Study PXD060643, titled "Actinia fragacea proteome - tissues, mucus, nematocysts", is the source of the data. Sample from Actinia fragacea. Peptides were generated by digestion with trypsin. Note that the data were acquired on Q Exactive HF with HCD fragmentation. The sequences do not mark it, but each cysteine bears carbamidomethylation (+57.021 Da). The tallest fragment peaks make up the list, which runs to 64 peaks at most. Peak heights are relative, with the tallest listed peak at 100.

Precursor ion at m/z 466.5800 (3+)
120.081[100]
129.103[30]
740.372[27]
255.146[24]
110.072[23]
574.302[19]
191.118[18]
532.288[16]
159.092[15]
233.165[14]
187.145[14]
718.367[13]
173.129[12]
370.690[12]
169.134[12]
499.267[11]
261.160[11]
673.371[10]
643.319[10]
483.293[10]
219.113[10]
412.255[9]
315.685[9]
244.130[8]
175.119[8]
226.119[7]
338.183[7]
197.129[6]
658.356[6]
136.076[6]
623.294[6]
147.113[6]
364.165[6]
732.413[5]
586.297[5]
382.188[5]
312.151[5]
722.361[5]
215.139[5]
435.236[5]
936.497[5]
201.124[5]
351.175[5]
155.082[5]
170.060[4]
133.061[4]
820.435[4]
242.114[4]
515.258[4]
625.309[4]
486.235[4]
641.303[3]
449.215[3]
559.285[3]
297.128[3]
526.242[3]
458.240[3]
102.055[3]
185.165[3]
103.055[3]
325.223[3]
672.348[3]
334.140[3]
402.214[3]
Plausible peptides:
* FADKPVPGSPFHV | 0.99
Monoisotopic mass: 1396.7139 Da | Mass error: +3.0 ppm | Bond coverage: 10 of 12 | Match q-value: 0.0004 | Measured neutral mass: 1396.718 Da | Specificity: one end was not made by the enzyme
Fragment matches:
110.07 imm H
120.08 imm F
155.08 internal-PG
169.13 internal-PV-CO
191.12 a2
197.13 internal-PV
219.11 b2
242.11 internal-PGS
244.13 internal-DK
255.15 y2
325.22 internal-KPV
334.14 b3
370.69 y7 2+
382.19 internal-PFH
402.21 y3
486.24 internal-PGSPF
499.27 y4
559.29 b5
586.30 y5
623.29 internal-PGSPFH
625.31 y6-H2O
643.32 y6
658.36 b6
722.36 y7-H2O
740.37 y7
936.50 y9